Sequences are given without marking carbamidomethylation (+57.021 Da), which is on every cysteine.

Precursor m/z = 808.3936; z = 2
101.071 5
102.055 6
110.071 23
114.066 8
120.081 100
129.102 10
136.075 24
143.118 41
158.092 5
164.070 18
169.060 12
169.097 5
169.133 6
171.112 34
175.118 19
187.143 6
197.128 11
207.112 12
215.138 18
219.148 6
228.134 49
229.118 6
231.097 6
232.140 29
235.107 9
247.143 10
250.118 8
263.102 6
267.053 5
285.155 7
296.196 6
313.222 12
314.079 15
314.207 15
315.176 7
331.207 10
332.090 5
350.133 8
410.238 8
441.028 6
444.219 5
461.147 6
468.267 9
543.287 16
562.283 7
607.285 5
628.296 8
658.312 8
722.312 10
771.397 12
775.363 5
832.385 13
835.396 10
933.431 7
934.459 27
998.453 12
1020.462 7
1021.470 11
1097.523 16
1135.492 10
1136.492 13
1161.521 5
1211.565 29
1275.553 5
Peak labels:
ion	m/z
y1	175.118
y2	232.140
y5	607.285
y6	722.312
y7	835.396
y8	998.453
y9	1161.521
y10	1275.553
b2	171.112
b3	228.134
y1-17	158.092
y3-64	315.176
y4-64	444.219
y5-64	543.287
y6-64	658.312
y7-64	771.397
y8-64	934.459
y9-64	1097.523
y10-64	1211.565
a2	143.118
int(GIN)	285.155
immonium E	102.055
immonium Y	136.075
Peptide: VAGINYYLDVEM(+15.99)GR, 99%
Modifications: oxidation on M12 | Molecular formula: C71H110N18O23S | Calculated monoisotopic mass: 1614.7712 Da | Mass error: +0.9 ppm | Share of listed intensity explained: 45% | Bond coverage: 10 of 13 | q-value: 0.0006 | From protein: Cystatin-C (Cst3, P14841) | Taxon: Rattus norvegicus | Observed mass: 1614.773 Da | Specificity: one end was not made by the enzyme | Stretches of unproven order: V1-A2, V10-M12

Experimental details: The sample comes from Rattus norvegicus. The study defines the protein composition of scent marks deposited by female rats and compares it with voided urine and clitoral gland extracts to identify the tissue origin of scent proteins. Samples come from Brown Norway and Wistar Han laboratory females and from wild-caught females, and were analysed by label-free quantitative proteomics. Sample details: method: nanoLC-MS/MS, data-dependent acquisition, label-free. Digestion was done with trypsin.